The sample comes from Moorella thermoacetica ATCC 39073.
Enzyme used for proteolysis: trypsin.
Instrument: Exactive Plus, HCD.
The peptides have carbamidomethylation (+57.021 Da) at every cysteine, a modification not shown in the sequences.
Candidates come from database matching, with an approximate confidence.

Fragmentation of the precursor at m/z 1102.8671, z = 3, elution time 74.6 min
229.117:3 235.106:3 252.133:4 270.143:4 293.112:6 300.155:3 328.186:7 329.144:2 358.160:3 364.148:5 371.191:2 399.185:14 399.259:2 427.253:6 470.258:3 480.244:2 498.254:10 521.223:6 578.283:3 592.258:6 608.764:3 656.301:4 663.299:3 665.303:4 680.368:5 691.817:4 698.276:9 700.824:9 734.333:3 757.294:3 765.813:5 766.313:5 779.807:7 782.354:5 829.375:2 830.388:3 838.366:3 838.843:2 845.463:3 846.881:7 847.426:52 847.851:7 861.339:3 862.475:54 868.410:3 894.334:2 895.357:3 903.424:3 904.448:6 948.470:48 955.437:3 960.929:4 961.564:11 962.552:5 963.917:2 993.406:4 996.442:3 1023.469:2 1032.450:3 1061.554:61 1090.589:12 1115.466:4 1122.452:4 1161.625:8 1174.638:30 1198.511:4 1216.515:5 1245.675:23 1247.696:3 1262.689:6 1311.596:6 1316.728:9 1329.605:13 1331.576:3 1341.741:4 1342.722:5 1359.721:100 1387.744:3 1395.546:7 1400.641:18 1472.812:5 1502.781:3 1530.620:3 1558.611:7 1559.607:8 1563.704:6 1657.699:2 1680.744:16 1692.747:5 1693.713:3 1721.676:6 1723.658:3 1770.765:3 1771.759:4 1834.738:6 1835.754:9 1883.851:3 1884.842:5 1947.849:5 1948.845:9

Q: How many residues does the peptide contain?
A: 28 residues in total.

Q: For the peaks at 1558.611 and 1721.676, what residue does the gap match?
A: The residue matching the gap of 163.065 is tyrosine (Y), residue mass 163.063.

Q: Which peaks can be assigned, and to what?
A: 862.475 is y7 | 1090.589 is y9 +EV | 1161.625 is y10 +A | 1262.689 is y11 +T | 1359.721 is y12 +P | 680.368 is y12 2+ | 1472.812 is y13 +I | 757.294 is b6 | 894.334 is b7 +H | 993.406 is b8 +V | 1122.452 is b9 +E | 1395.546 is b12 +GTD | 698.276 is b12 2+ | 1558.611 is b13 +Y | 779.807 is b13 2+ | 1721.676 is b14 +Y | 861.339 is b14 2+ | 1834.738 is b15 +L | 1947.849 is b16 +I | 845.463 is y7-NH3 | 1216.515 is b11-CH4SO | 1770.765 is b15-CH4SO | 1883.851 is b16-CH4SO | 1530.620 is a13 | 252.133 is internal PTA-H2O | 270.143 is internal PTA | 300.155 is internal AEV | 399.185 is internal PTAE | 498.254 is internal PTAEV | 1559.607 is b13 13C | 1771.759 is b15-CH4SO 13C | 1835.754 is b15 13C | 1884.842 is b16-CH4SO 13C | 1948.845 is b16 13C

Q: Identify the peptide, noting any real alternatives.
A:
#1 FAEDM(+15.99)FHVEGTDYYLIPTAEVPVTNLYR: 90%

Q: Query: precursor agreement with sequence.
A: Error in ppm: +6.2 (calculated m/z 1102.8603).

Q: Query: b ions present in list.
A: b6, b7, b8, b9, b12, b13, b14, b15 and b16.

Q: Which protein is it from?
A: Serine--tRNA ligase (serS, Q2RMH8), residues 213 to 240 (not unique: other genes encoding it, 1).

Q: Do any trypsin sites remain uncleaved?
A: None present.